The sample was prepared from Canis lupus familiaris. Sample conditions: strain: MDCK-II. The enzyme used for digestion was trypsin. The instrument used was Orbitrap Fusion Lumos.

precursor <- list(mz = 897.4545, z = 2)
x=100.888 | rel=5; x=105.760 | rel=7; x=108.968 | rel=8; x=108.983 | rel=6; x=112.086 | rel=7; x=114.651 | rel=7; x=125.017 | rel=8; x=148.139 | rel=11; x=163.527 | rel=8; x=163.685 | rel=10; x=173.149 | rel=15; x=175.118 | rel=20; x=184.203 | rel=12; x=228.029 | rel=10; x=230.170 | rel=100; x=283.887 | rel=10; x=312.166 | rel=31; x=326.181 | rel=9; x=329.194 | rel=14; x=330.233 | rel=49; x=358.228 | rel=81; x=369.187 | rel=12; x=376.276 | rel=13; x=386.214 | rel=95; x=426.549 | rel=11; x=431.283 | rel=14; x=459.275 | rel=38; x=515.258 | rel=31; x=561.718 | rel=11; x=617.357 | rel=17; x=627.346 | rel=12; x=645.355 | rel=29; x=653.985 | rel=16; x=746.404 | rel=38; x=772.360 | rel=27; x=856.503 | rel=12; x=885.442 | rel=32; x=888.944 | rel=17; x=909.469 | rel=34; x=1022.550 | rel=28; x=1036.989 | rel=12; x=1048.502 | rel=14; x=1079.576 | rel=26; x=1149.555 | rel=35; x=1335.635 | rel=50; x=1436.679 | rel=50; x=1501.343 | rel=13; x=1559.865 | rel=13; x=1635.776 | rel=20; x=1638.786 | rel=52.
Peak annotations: 112.086 -> imm R-NH3; 175.118 -> y1; 230.170 -> tag ion; 312.166 -> y3-NH3; 329.194 -> y3; 330.233 -> a1; 358.228 -> b1; 369.187 -> y4-NH3; 386.214 -> y4; 431.283 -> a2; 459.275 -> b2; 515.258 -> y5; 617.357 -> a3; 627.346 -> b3-H2O; 645.355 -> b3; 746.404 -> b4; 772.360 -> y8; 885.442 -> y9; 888.944 -> precursor-NH3 2+; 909.469 -> b5; 1022.550 -> b6; 1048.502 -> y10; 1079.576 -> b7; 1149.555 -> y11; 1335.635 -> y12; 1436.679 -> y13
Candidates:
- (tmt)-QTWTYLGAEEGPGR | firm
Modified residues: a TMT 6/10/11-plex tag on the N-terminus
Elemental formula: C77[13C]4H121N20[15N]O25
Theoretical neutral mass: 1792.8947 Da
Matched intensity: 75%
Order not shown by the fragments: A8-E9, P12-G13